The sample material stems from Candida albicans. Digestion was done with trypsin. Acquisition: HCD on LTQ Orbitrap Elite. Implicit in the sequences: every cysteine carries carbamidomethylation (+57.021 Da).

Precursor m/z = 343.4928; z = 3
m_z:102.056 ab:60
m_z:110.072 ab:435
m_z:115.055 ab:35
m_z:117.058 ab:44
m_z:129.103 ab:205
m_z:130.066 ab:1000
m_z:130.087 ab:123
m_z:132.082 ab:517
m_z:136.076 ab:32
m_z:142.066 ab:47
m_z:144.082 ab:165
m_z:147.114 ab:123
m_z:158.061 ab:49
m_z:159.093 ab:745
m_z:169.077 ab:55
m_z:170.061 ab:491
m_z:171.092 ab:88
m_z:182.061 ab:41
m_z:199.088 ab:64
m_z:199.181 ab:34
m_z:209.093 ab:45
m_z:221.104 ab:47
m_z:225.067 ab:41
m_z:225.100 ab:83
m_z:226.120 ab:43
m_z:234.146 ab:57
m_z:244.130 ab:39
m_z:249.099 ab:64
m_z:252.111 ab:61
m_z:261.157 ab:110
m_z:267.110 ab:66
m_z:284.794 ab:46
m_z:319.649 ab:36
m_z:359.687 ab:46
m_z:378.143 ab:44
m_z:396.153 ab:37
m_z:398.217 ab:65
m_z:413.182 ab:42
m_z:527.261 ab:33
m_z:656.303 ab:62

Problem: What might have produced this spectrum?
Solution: WWEEHNK
Estimated probability: 99%
Runners-up: none found

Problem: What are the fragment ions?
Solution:
m/z 102.06: Imm-E
m/z 110.07: Imm-H
m/z 129.10: y1-H2O+
m/z 130.09: y1-NH3+
m/z 147.11: y1+
m/z 159.09: Imm-W
m/z 244.13: y2-NH3+
m/z 261.16: y2+
m/z 319.65: y5-H2O++
m/z 378.14: internal EEH-H2O
m/z 396.15: internal EEH
m/z 398.22: y3+
m/z 413.18: y6-NH3++
m/z 527.26: y4+
m/z 656.30: y5+

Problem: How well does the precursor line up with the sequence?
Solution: +5.2 ppm, based on a calculated m/z of 343.4910.

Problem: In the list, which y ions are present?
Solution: y1, y2, y3, y4 and y5.